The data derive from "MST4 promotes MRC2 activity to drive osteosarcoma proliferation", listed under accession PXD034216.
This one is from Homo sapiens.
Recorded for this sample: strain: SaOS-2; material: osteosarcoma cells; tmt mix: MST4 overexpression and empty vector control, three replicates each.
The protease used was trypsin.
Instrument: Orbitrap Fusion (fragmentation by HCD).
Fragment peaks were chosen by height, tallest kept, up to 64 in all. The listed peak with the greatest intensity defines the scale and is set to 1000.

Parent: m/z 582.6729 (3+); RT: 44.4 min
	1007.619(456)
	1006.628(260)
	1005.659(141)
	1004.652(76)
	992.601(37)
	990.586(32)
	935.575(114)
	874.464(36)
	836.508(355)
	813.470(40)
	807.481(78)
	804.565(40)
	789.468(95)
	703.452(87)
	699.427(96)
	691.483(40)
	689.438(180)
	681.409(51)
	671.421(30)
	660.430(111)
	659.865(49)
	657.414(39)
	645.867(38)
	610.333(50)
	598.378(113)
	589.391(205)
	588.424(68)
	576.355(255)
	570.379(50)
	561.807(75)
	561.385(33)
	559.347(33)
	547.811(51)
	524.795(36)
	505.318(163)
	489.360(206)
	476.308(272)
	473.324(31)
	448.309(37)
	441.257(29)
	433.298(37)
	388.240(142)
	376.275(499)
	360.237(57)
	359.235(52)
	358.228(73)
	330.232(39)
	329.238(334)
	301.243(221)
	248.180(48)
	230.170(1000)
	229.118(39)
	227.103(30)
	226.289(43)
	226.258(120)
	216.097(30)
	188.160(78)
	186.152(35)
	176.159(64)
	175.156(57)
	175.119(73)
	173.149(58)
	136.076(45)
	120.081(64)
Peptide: [TMT6plex]-GTPLTNTEDVLK[TMT6plex] (almost certain)
PTMs: a TMT 6/10/11-plex tag on the N-terminus and a TMT 6/10/11-plex tag on K12; Chemical formula: C71[13C]8H134N16[15N]2O25; Monoisotopic mass: 1744.9977 Da; Error: -0.5 ppm; Bonds covered: 8 of 11; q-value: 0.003; Protein match: DNA-directed RNA polymerase III subunit RPC7 (POLR3G, O15318); Residues: 132-143; Species: Homo sapiens
Fragment matches:
  230.170 cleaved tag
  376.275 y1
  388.240 b2
  489.360 y2
  570.379 a4
  588.424 y3
  598.378 b4
  681.409 b5-H2O
  699.427 b5
  703.452 y4
  813.470 b6